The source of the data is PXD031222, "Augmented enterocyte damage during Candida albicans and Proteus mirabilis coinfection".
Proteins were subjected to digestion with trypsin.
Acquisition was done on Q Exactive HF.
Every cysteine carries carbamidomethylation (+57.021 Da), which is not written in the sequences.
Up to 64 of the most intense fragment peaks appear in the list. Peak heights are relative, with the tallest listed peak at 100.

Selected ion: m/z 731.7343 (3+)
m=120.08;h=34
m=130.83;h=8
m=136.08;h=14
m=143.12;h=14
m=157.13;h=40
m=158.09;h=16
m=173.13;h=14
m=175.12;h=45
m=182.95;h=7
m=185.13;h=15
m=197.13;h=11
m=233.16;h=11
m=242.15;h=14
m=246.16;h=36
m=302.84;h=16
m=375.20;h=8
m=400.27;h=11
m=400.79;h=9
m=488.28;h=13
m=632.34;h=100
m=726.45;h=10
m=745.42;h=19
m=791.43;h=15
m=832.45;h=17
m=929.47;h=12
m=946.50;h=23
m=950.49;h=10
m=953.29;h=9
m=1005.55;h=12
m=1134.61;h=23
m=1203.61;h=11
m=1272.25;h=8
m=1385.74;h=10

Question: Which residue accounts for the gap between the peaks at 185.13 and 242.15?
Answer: The spacing of 57.02 matches glycine (G), whose residue mass is 57.02.

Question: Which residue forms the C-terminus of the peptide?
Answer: Arginine (R).

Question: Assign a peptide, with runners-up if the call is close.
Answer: ALGIAEHVTLELNSIGSLEAR
Confidence: 0.99

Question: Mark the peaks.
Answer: y1 = 175.12, y2 = 246.16, y3 = 375.20, y4 = 488.28, y6 = 632.34, y7 = 745.42, y8 = 832.45, y9 = 946.50, b2 = 185.13, b3 = 242.15, b8 = 791.43, b11 = 1134.61, y1-NH3 = 158.09, y9-NH3 = 929.47, y13-NH3 = 1385.74, a2 = 157.13